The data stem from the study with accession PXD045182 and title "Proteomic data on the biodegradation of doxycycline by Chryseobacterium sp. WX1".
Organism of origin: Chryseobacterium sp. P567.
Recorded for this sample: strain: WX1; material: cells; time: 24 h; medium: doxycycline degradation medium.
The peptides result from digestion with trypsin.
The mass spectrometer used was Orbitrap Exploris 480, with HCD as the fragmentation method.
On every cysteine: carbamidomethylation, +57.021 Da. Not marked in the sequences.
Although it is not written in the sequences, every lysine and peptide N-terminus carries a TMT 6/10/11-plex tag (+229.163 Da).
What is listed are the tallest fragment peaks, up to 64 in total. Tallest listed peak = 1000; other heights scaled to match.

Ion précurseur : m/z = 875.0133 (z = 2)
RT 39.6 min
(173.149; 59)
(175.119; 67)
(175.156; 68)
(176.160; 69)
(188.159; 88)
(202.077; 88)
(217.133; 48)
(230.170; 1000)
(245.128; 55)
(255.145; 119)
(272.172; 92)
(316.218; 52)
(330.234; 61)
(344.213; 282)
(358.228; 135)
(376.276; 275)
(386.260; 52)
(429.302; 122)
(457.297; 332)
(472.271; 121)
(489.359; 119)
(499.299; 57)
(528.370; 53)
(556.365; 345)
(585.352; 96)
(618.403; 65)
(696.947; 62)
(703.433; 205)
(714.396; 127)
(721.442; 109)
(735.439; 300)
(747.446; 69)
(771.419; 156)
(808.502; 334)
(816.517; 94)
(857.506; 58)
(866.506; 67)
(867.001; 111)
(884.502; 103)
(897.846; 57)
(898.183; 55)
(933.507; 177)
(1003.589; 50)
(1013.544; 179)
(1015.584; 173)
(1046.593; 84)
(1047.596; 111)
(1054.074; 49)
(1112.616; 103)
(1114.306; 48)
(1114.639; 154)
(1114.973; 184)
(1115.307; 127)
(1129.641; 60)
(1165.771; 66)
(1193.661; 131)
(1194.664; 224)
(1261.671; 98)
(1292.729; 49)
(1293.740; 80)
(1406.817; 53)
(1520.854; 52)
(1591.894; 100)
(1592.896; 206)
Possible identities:
- NLVFLGEEEIK - high, 99%
Chemical formula: C75[13C]8H135N15[15N]2O23
Calculated mass: 1748.0126 Da
Error: -0.3 ppm
Explained intensity: 43%
Measured neutral mass: 1748.012 Da
Order taken from the database: G6-E7
Fragment matches:
- cleaved tag, 230.170
- a1, 316.218
- b1, 344.213
- y1, 376.276
- a2, 429.302
- b2, 457.297
- y2, 489.359
- a3, 528.370
- b3, 556.365
- y3, 618.403
- b4, 703.433
- y4, 747.446
- b5, 816.517
- p-NH3²⁺, 866.506
- p-NH3²⁺ 13C, 867.001
- y6, 933.507
- y7, 1046.593
- y8, 1193.661
- y9, 1292.729